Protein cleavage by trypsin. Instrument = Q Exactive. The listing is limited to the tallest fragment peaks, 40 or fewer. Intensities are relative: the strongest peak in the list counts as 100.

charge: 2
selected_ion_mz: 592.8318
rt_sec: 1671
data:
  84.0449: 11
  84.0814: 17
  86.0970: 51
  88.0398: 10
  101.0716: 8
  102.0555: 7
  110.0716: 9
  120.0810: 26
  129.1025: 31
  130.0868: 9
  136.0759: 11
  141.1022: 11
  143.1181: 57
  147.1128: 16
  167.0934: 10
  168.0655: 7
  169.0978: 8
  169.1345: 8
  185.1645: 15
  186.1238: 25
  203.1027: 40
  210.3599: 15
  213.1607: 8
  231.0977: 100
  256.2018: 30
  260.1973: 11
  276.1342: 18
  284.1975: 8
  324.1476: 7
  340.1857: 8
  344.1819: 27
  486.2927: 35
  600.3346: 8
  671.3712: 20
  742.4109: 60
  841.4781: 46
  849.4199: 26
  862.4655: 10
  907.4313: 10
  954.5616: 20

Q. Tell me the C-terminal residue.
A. It is lysine (K).

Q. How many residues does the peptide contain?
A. Length: 11 residues.

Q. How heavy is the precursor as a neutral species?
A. (m/z − 1.00728) × 2 = 1183.649 Da.

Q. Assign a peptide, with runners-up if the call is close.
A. TEIVAANPELK, high, 99%

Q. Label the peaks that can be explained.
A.
b2 231.0977
y7 742.4109
imm L/I 86.0970
y8 841.4781
a2 203.1027
y4 486.2927
y1-H2O 129.1025
b3 344.1819
y6 671.3712
y9 954.5616
imm K-NH3 84.0814
y1 147.1128
internal IV-CO 185.1645
y2 260.1973
imm E-H2O 84.0449
y1-NH3 130.0868
y5 600.3346
internal IV 213.1607
internal PEL 340.1857
internal IVA 284.1975
imm E 102.0555

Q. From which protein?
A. HMG (High mobility group) box domain-containing protein (TGGT1_263720, S7UXH0), residues 88 to 98.

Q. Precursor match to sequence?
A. A theoretical m/z of 592.8297 puts the error at +3.5 ppm.